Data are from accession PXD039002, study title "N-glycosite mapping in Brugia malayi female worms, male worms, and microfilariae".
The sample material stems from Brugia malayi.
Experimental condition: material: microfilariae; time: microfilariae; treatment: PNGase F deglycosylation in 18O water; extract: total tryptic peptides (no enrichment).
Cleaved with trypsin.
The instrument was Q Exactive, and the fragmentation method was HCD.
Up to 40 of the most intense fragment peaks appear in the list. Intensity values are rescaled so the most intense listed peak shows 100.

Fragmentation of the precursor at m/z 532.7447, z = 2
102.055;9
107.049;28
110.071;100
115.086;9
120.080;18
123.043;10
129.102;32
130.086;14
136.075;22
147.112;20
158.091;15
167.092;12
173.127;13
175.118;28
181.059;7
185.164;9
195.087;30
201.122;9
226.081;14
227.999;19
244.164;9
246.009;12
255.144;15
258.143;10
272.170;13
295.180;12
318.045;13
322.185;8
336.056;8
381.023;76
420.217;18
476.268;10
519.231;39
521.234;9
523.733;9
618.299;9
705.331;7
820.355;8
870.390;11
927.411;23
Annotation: 175.12 [y1]; 420.22 [y4]; 870.39 [y8]; 927.41 [y9]; 195.09 [b2]; 158.09 [y1-NH3]; 167.09 [a2]; 523.73 [precursor-H2O²⁺]; 110.07 [immonium H]; 120.08 [immonium F]
Top hit: HGSTFDTSGR - weak, 60%; alternatively HC[Carbamidomethyl]QYVTEK - very weak, 10%
Another sequence also explains some of the peaks.
Neutral mass: 1063.475 Da